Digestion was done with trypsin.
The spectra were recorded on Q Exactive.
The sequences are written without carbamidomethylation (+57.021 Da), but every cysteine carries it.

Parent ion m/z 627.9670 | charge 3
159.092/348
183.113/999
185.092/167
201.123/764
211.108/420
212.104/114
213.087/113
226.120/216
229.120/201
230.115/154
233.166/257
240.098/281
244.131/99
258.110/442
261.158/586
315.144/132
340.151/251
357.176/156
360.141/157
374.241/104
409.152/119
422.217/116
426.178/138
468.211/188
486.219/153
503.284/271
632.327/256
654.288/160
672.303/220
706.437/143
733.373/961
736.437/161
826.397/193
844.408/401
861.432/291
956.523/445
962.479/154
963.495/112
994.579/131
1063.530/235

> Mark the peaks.
159.09 [imm W]; 201.12 [a2]; 211.11 [b2-H2O]; 212.10 [internal-TQ-H2O]; 229.12 [b2]; 230.12 [internal-TQ]; 240.10 [internal-EQ-H2O]; 244.13 [y2-NH3]; 258.11 [internal-EQ]; 261.16 [y2]; 315.14 [internal-QW]; 340.15 [b3-H2O]; 357.18 [internal-VEQ]; 360.14 [internal-TEE]; 374.24 [y3]; 422.22 [y7-H2O^2]; 468.21 [b4-H2O]; 486.22 [b4]; 503.28 [y4]; 632.33 [y5]; 654.29 [b5-H2O]; 672.30 [b5]; 733.37 [y6]; 844.41 [y7-NH3]; 861.43 [y7]; 962.48 [y8]; 1063.53 [y9]

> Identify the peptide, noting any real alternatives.
EVEQWFTTQTEELNK (confidence 99%)

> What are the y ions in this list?
y2, y3, y4, y5, y6, y7, y8 and y9.

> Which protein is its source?
Keratin, type I cuticular Ha1 (KRT31, Q15323), residues 242 to 256.